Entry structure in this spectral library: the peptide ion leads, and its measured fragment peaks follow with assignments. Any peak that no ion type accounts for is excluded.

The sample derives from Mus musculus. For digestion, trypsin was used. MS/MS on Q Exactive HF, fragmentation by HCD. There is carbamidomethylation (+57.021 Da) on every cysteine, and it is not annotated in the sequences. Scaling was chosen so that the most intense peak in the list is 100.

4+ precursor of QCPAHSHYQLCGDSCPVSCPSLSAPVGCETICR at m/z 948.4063
m/z=133.043, rel_int=11.09, ann=imm(C(cam));
m/z=157.097, rel_int=4.98, ann=int VG;
m/z=167.081, rel_int=9.45, ann=int PS-H2O;
m/z=169.133, rel_int=31.08, ann=int PV-CO;
m/z=175.119, rel_int=4.90, ann=y_1;
m/z=185.092, rel_int=8.09, ann=int PS;
m/z=197.128, rel_int=11.40, ann=int PV;
m/z=248.070, rel_int=10.75, ann=int SC;
m/z=266.149, rel_int=6.24, ann=int PVS-H2O;
m/z=280.165, rel_int=7.69, ann=int PSL-H2O;
m/z=284.160, rel_int=4.59, ann=int PVS;
m/z=289.096, rel_int=7.70, ann=b_2;
m/z=298.174, rel_int=3.92, ann=int PSL;
m/z=327.111, rel_int=9.91, ann=int SCP-H2O;
m/z=345.124, rel_int=3.92, ann=int SCP;
m/z=385.207, rel_int=4.76, ann=int PSLS;
m/z=444.191, rel_int=5.73, ann=int SCPV;
m/z=546.251, rel_int=37.92, ann=y_9²⁺;
m/z=549.283, rel_int=6.86, ann=y_4;
m/z=581.771, rel_int=7.71, ann=y_10²⁺;
m/z=678.320, rel_int=4.80, ann=y_5;
m/z=769.298, rel_int=4.60, ann=b_13-NH3²⁺;
m/z=773.865, rel_int=4.20, ann=y_14²⁺;
m/z=821.334, rel_int=5.29, ann=b_14²⁺;
m/z=892.339, rel_int=10.86, ann=b_15-H2O²⁺;
m/z=892.838, rel_int=17.69, ann=b_15-NH3²⁺;
m/z=895.374, rel_int=26.88, ann=y_7;
m/z=901.344, rel_int=19.32, ann=b_15²⁺;
m/z=990.397, rel_int=3.72, ann=b_17-H2O²⁺;
m/z=990.891, rel_int=9.69, ann=b_17-NH3²⁺;
m/z=994.442, rel_int=7.29, ann=y_8;
m/z=999.404, rel_int=11.13, ann=b_17²⁺;
m/z=1033.919, rel_int=4.22, ann=b_18-H2O²⁺;
m/z=1034.419, rel_int=7.46, ann=b_18-H2O²⁺ isotope;
m/z=1042.921, rel_int=5.44, ann=b_18²⁺;
m/z=1091.496, rel_int=100.00, ann=y_9;
m/z=1114.426, rel_int=6.65, ann=b_19-NH3²⁺;
m/z=1122.941, rel_int=8.86, ann=b_19²⁺;
m/z=1162.531, rel_int=11.90, ann=y_10;
m/z=1249.563, rel_int=24.27, ann=y_11;
m/z=1546.727, rel_int=7.46, ann=y_14
How sure: 0.99

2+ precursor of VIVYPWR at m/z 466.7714
m/z=136.075, rel_int=10.42, ann=imm(Y);
m/z=158.092, rel_int=1.83, ann=y_1-NH3;
m/z=159.092, rel_int=1.65, ann=imm(W);
m/z=175.118, rel_int=19.12, ann=y_1;
m/z=185.164, rel_int=100.00, ann=a_2;
m/z=213.159, rel_int=47.71, ann=b_2;
m/z=235.143, rel_int=9.40, ann=int VY-CO;
m/z=256.144, rel_int=2.56, ann=int PW-CO;
m/z=263.140, rel_int=3.92, ann=int VY;
m/z=284.138, rel_int=6.12, ann=int PW;
m/z=311.158, rel_int=1.48, ann=y_4²⁺;
m/z=312.227, rel_int=4.53, ann=b_3;
m/z=344.170, rel_int=2.36, ann=y_2-NH3;
m/z=361.198, rel_int=2.31, ann=y_2;
m/z=441.224, rel_int=19.82, ann=y_3-NH3;
m/z=458.250, rel_int=32.91, ann=y_3;
m/z=604.285, rel_int=3.38, ann=y_4-NH3;
m/z=621.314, rel_int=33.03, ann=y_4;
m/z=703.357, rel_int=1.55, ann=y_5-NH3;
m/z=720.381, rel_int=89.94, ann=y_5;
m/z=833.466, rel_int=6.48, ann=y_6
How sure: 0.99